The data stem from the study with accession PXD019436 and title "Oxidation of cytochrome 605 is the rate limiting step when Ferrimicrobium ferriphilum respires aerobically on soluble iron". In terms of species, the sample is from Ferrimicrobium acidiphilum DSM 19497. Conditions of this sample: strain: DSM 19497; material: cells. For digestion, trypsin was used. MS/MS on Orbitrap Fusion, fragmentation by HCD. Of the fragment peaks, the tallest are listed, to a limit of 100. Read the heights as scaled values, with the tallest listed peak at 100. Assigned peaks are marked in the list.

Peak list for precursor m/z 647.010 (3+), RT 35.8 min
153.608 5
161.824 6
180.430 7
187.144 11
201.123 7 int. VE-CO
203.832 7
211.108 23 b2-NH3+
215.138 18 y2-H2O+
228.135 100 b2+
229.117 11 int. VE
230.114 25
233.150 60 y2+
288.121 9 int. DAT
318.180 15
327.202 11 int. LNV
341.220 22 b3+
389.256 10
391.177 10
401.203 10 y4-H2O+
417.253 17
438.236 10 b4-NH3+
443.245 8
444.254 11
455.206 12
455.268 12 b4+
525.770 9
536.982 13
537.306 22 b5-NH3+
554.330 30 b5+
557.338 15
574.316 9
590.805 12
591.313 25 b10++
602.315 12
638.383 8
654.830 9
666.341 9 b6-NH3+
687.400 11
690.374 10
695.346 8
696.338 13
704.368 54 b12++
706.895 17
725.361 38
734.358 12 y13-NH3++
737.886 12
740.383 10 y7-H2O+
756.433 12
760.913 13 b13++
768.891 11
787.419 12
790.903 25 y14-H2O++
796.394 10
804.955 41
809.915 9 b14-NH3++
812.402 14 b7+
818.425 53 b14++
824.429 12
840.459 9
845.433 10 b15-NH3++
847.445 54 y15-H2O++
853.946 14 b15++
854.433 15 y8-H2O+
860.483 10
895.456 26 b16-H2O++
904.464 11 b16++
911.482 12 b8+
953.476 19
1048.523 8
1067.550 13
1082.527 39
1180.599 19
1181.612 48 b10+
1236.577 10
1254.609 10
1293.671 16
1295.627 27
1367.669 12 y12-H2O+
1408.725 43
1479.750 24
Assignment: VQLNVEEVRNPELDATL
Assignment confidence: almost certain, 99%
Matched intensity: 53%; Organism: Ferrimicrobium acidiphilum; Termini: one end was not made by the enzyme